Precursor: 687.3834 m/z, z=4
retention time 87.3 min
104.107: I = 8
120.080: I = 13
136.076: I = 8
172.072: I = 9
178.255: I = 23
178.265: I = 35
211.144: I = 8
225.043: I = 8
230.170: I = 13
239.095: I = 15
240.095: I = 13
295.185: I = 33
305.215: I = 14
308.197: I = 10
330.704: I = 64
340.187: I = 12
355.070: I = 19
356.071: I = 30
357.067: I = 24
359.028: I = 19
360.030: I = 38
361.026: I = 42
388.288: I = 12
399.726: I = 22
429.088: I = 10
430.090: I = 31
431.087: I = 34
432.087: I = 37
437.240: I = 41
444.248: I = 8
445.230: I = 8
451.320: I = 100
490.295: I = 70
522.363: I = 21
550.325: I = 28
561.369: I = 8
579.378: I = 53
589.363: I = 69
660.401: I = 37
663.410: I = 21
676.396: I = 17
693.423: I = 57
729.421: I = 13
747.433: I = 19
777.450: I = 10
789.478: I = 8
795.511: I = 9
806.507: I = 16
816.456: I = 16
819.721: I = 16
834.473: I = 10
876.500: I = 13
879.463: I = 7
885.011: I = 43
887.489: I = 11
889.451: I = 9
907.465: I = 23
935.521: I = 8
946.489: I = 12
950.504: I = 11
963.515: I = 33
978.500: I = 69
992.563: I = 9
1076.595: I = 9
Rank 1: (tmtpro)-GQVASC(cam)APPLEILNGEINGAK(tmtpro), probability 99%
PTMs: a TMTpro tag on the N-terminus, carbamidomethylation on C6 and a TMTpro tag on K21
Elemental formula: C107[13C]14H202N28[15N]4O37S
Precursor mass error: +2.3 ppm
Intensity explained: 54%
Protein's organism: Mus musculus
Residues the ladder does not order: G1-Q2, P8-N14, G15-E16
Identified fragments: 451.320 [y1], 522.363 [y2], 579.378 [y3], 693.423 [y4], 806.507 [y5], 992.563 [y7], 885.011 [y14++], 490.295 [b2], 589.363 [b3], 660.401 [b4], 747.433 [b5], 907.465 [b6], 978.500 [b7], 676.396 [y4-NH3], 789.478 [y5-NH3], 876.500 [y14-NH3++], 729.421 [b5-H2O], 889.451 [b6-H2O], 561.369 [a3], 879.463 [a6], 950.504 [a7], 172.072 [int NG], 211.144 [int PL], 308.197 [int PPL], 340.187 [int PLE], 437.240 [int PPLE], 550.325 [int PPLEI], 663.410 [int PPLEIL], 305.215 [intact tag]

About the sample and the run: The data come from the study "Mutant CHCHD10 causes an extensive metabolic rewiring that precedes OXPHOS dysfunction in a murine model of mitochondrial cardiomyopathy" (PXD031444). The sample was sourced from Mus musculus. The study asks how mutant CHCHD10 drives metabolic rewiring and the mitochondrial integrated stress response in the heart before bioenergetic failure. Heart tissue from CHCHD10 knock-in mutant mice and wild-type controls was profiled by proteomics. Sample conditions: material: heart. The digestion used trypsin. Which instrument and fragmentation? Orbitrap Fusion Lumos and HCD.